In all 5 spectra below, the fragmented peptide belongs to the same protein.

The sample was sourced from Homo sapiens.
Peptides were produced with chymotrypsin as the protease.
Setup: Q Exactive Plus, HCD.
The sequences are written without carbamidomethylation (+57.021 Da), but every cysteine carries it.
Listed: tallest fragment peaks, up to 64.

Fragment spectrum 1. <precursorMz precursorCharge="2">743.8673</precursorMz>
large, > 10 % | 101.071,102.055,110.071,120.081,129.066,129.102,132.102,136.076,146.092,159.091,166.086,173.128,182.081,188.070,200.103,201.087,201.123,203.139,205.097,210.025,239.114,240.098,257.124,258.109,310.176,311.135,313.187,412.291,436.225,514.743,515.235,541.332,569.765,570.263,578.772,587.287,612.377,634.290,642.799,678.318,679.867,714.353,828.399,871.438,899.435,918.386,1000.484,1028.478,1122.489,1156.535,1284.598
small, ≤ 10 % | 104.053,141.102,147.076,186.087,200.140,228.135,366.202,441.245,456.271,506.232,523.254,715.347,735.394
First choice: LWREENAEQQAL
Reliability: firm, 99%
Identified fragments: immonium Q at 101.071, immonium E at 102.055, y1 at 132.102, immonium W at 159.091, y2 at 203.139, y3-H2O at 313.187, y4-H2O at 441.245, b3 at 456.271, b8-NH3++ at 506.232, b8++ at 514.743, b9-H2O++ at 569.765, b9-NH3++ at 570.263, b9++ at 578.772, b10-NH3++ at 634.290, b10++ at 642.799, b11++ at 678.318, b5 at 714.353, b6 at 828.399, a7 at 871.438, b7 at 899.435, a8 at 1000.484, b8 at 1028.478, b9 at 1156.535, b10 at 1284.598

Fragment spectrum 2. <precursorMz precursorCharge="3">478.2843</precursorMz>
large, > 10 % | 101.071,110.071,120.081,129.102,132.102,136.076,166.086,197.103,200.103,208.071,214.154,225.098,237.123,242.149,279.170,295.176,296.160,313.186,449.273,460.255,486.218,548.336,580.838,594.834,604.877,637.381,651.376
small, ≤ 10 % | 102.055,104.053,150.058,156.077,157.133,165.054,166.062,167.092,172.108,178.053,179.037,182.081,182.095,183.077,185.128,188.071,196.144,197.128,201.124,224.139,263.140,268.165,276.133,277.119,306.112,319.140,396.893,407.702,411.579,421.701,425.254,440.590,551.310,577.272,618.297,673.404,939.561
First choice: SHLRPEQRLALL
Reliability: firm, 99%
Identified fragments: immonium Q at 101.071, immonium E at 102.055, immonium H at 110.071, y1 at 132.102, a2 at 197.103, b2 at 225.098, y11+++ at 449.273, y9++ at 548.336, b10++ at 594.834, y10++ at 604.877, b11++ at 651.376, y11++ at 673.404, y8 at 939.561

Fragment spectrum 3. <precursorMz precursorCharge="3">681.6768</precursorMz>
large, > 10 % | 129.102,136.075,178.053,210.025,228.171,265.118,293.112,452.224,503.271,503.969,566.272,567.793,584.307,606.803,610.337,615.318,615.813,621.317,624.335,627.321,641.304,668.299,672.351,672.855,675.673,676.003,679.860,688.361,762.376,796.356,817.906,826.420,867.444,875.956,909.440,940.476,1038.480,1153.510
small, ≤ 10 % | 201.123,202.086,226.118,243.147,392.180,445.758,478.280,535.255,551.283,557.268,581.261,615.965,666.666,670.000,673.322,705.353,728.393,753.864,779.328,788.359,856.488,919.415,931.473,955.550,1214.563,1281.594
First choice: YEVKNKKDELQSERNY
Reliability: firm, 99%
Identified fragments: immonium Y at 136.075, int(VK) at 228.171, int(KN) at 243.147, a2 at 265.118, b2 at 293.112, b3 at 392.180, b7++ at 445.758, y3 at 452.224, b8++ at 503.271, y13+++ at 551.283, b9++ at 567.793, y4 at 581.261, y14+++ at 584.307, b10++ at 624.335, y15+++ at 627.321, y10++ at 641.304, y5 at 668.299, p-H2O+++ at 675.673, p-NH3+++ at 676.003, b11++ at 688.361, y11++ at 705.353, y12-NH3++ at 753.864, y12++ at 762.376, y6-NH3 at 779.328, y6 at 796.356, y13-NH3++ at 817.906, y13++ at 826.420, y14-NH3++ at 867.444, y14++ at 875.956, y7 at 909.440, b15++ at 931.473, y15++ at 940.476, y8 at 1038.480, y9 at 1153.510, y10 at 1281.594

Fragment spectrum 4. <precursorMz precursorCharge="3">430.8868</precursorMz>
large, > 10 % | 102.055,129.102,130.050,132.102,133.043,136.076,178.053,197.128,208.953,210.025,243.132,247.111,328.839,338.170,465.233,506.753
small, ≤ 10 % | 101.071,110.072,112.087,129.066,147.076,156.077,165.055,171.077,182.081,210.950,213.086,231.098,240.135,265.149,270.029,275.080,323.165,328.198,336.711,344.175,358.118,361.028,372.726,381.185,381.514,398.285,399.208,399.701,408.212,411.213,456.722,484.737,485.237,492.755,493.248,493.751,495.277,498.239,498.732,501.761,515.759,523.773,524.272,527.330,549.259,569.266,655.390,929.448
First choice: RKLEQCNTEL
Reliability: firm, 99%
Identified fragments: immonium Q at 101.071, immonium E at 102.055, immonium R-NH3 at 112.087, y1 at 132.102, immonium C(cam) at 133.043, y2-H2O at 243.132, b5++ at 328.198, b3 at 398.285, b6-H2O++ at 399.208, b6-NH3++ at 399.701, b6++ at 408.212, b7-NH3++ at 456.722, b7++ at 465.233, b8-H2O++ at 506.753, b8++ at 515.759, b4 at 527.330, b5 at 655.390

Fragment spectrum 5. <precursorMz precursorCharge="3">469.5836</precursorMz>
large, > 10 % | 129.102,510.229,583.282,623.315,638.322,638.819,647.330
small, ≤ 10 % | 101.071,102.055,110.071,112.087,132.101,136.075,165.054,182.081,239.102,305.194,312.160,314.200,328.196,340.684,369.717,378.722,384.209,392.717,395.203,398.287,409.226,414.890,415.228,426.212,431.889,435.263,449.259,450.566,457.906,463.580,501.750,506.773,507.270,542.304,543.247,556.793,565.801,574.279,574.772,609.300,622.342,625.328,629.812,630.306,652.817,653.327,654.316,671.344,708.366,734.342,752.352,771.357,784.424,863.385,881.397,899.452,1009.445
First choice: IKRQEELDRGY
Reliability: firm, 99%
Identified fragments: immonium Q at 101.071, immonium E at 102.055, immonium R-NH3 at 112.087, immonium Y at 136.075, y1 at 182.081, y2 at 239.102, y5++ at 312.160, b5++ at 328.196, b6-NH3++ at 384.209, b6++ at 392.717, y3 at 395.203, b3 at 398.287, y10+++ at 431.889, b7++ at 449.259, p-H2O+++ at 463.580, b8++ at 506.773, y4 at 510.229, int(KRQE) at 542.304, int(RQEE) at 543.247, y9-H2O++ at 574.279, y9-NH3++ at 574.772, y9++ at 583.282, y5 at 623.315, y10-H2O++ at 638.322, y10-NH3++ at 638.819, y10++ at 647.330, y6-H2O at 734.342, y6 at 752.352, b6 at 784.424, y7-H2O at 863.385, y7 at 881.397

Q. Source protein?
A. Structural maintenance of chromosomes protein 3 (SMC3, Q9UQE7).

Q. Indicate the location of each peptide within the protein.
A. SHLRPEQRLALL (54-65), YEVKNKKDELQSERNY (456-471), LWREENAEQQAL (472-483), RKLEQCNTEL (967-976), IKRQEELDRGY (1001-1011).

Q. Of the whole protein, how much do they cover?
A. 61/1217 residues (5%).